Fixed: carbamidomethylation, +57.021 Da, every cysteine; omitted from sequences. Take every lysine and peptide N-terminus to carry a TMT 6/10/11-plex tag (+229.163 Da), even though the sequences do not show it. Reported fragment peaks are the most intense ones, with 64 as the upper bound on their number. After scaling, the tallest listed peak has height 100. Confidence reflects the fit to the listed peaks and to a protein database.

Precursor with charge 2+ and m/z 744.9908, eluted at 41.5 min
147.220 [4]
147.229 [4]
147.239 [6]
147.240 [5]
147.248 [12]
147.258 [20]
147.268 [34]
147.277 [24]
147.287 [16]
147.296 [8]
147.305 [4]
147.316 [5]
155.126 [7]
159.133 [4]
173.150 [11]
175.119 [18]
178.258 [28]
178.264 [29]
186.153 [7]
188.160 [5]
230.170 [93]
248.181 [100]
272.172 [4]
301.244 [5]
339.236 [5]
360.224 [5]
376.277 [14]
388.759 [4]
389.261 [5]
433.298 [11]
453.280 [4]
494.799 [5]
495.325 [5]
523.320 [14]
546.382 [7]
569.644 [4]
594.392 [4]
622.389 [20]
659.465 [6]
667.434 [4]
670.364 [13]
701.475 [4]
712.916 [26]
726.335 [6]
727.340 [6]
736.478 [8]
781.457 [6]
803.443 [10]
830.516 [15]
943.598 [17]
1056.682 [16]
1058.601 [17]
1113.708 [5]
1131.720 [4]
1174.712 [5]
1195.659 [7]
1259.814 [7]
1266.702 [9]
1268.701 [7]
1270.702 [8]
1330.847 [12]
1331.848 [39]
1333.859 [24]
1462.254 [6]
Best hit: NKELIGK
Conf.: 90%
Modifications: only the fixed ones
Calculated mass: 1487.9644 Da
Bonds covered: 5 of 6
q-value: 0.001
Precursor neutral mass: 1487.967 Da
Stretches of unproven order: N1-K2
Annotated peaks:
- y1, 376.277
- y2, 433.298
- y3, 546.382
- y4, 659.465
- b2, 701.475
- b3, 830.516
- b4, 943.598
- b5, 1056.682
- b6, 1113.708
- prec-NH3^2, 736.478
- tag ion, 230.170

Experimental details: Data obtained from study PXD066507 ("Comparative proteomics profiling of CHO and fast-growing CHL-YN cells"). The biological material was derived from Cricetulus griseus. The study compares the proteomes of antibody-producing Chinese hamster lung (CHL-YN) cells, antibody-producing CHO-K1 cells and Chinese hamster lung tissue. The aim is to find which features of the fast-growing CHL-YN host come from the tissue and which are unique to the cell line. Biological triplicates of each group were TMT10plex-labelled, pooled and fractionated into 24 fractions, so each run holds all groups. Sample conditions: tmt channels: CHO-K1-IgG cells, CHL-YN-IgG cells, lung tissue (triplicates); fraction: 24. Protease for the digest: trypsin. Precursors were fragmented using HCD; instrument: Orbitrap Fusion Lumos.